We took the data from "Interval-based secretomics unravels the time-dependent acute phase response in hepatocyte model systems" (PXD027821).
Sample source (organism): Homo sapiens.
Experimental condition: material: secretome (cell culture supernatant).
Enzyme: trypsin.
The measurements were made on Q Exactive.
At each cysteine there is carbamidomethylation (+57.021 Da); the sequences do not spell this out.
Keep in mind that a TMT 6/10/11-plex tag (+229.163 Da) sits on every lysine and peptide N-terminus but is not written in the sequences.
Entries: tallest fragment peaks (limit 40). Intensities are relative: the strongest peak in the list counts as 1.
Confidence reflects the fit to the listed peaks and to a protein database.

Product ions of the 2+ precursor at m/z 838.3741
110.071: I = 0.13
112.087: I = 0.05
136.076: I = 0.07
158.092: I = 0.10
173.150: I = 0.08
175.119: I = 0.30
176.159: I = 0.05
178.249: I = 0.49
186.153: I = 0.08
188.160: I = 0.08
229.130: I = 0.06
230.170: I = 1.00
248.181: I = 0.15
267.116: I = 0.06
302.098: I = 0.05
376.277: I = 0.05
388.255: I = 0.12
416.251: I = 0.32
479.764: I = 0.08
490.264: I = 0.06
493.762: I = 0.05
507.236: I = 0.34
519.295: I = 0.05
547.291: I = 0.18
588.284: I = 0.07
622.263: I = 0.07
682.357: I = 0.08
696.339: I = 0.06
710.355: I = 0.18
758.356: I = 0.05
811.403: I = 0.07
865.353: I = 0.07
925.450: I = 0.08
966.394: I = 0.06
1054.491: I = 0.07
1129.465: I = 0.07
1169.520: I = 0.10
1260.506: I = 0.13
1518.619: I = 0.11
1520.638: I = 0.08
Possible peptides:
#1 WMYTGGEDCTAR, 0.99
Modifications: only the fixed ones
Share of listed intensity explained: 68%
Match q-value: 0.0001
From protein: Target of rapamycin complex subunit LST8 (MLST8, Q9BVC4)
Organism: Homo sapiens
Marked peaks:
110.071: I = 0.13 <n/a>
112.087: I = 0.05 <immonium R-NH3>
136.076: I = 0.07 <immonium Y>
158.092: I = 0.10 <y1-NH3>
173.150: I = 0.08 <n/a>
175.119: I = 0.30 <y1>
176.159: I = 0.05 <n/a>
178.249: I = 0.49 <n/a>
186.153: I = 0.08 <n/a>
188.160: I = 0.08 <n/a>
229.130: I = 0.06 <y2-NH3>
230.170: I = 1.00 <cleaved tag>
248.181: I = 0.15 <n/a>
267.116: I = 0.06 <n/a>
302.098: I = 0.05 <internal GED>
376.277: I = 0.05 <n/a>
388.255: I = 0.12 <a1>
416.251: I = 0.32 <b1>
479.764: I = 0.08 <n/a>
490.264: I = 0.06 <n/a>
493.762: I = 0.05 <n/a>
507.236: I = 0.34 <y4>
519.295: I = 0.05 <a2>
547.291: I = 0.18 <b2>
588.284: I = 0.07 <n/a>
622.263: I = 0.07 <y5>
682.357: I = 0.08 <a3>
696.339: I = 0.06 <n/a>
710.355: I = 0.18 <b3>
758.356: I = 0.05 <n/a>
811.403: I = 0.07 <b4>
865.353: I = 0.07 <y8>
925.450: I = 0.08 <b6>
966.394: I = 0.06 <y9>
1054.491: I = 0.07 <b7>
1129.465: I = 0.07 <y10>
1169.520: I = 0.10 <b8>
1260.506: I = 0.13 <y11>
1518.619: I = 0.11 <n/a>
1520.638: I = 0.08 <n/a>